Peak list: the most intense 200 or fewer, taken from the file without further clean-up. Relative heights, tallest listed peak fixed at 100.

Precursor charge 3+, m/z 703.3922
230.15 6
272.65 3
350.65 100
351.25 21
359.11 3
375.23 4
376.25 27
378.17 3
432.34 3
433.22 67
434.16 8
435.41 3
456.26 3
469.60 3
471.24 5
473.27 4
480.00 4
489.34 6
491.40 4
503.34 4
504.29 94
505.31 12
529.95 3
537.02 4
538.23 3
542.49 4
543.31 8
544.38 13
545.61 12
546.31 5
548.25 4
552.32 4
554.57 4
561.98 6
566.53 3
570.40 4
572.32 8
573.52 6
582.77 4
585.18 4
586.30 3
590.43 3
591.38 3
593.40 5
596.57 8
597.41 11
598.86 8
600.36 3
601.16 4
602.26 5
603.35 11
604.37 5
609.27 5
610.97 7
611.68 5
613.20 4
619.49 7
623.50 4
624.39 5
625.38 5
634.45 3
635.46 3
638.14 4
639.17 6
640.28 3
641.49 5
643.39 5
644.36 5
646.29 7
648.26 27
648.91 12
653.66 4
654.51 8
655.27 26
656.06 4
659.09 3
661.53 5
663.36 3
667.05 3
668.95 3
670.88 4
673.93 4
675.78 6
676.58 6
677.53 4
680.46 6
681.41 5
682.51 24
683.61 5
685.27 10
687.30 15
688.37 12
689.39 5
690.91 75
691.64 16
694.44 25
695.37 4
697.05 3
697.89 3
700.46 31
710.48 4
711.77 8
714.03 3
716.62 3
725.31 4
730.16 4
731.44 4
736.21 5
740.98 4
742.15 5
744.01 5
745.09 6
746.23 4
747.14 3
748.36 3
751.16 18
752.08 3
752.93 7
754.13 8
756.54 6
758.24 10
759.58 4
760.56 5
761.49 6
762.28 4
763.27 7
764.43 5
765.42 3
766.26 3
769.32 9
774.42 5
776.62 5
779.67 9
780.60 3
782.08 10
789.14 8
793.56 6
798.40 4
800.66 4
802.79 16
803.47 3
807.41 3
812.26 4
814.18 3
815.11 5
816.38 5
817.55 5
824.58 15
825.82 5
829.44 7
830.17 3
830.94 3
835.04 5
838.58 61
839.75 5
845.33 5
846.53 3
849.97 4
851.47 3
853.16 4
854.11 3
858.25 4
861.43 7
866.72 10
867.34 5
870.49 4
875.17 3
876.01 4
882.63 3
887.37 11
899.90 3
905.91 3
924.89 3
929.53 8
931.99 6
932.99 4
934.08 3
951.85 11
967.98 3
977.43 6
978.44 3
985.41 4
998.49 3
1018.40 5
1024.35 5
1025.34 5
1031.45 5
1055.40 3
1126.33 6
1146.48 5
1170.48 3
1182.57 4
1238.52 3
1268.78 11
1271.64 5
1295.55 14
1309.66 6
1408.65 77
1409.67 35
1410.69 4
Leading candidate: LHPGDELVYVDGIPVAGK[+229.1629] (0.99)
Mods: a TMT 6/10/11-plex tag on K18 | Elemental formula: C94[13C]4H155N22[15N]O28 | Calculated monoisotopic mass: 2107.1516 Da | Mass error: +1.5 ppm | Bonds covered: 9 of 17 | Protein: Membrane-associated guanylate kinase, WW and PDZ domain-containing protein 2 (MAGI2, Q86UL8) | Residues: 819-836 | Protein's organism: Homo sapiens | Neutral mass: 2107.155 Da | Order not fixed by the main ion series: L1-V8, V10-D11
Assigned peaks:
350.65: y5++
376.25: y1
433.22: y2
434.16: y2 iso1
504.29: y3
505.31: y3 iso1
543.31: y9++
603.35: y4
604.37: y4 iso1
648.26: b12++
700.46: y5
802.79: b15++
838.58: b16++
861.43: b8
866.72: b17++
870.49: y7
1238.52: b11
1295.55: b12
1408.65: b13
1409.67: b13 iso1

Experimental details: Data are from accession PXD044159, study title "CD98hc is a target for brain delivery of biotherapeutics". organism=Homo sapiens. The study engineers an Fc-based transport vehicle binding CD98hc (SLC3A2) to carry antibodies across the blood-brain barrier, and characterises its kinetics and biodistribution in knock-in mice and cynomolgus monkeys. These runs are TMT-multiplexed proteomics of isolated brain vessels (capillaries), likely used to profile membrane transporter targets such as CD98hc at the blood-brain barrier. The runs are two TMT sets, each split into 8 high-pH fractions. The protease used was trypsin. Fragmentation was carried out by CID, with Orbitrap Fusion as the instrument. Expect fragment mass errors of up to 0.5 m/z.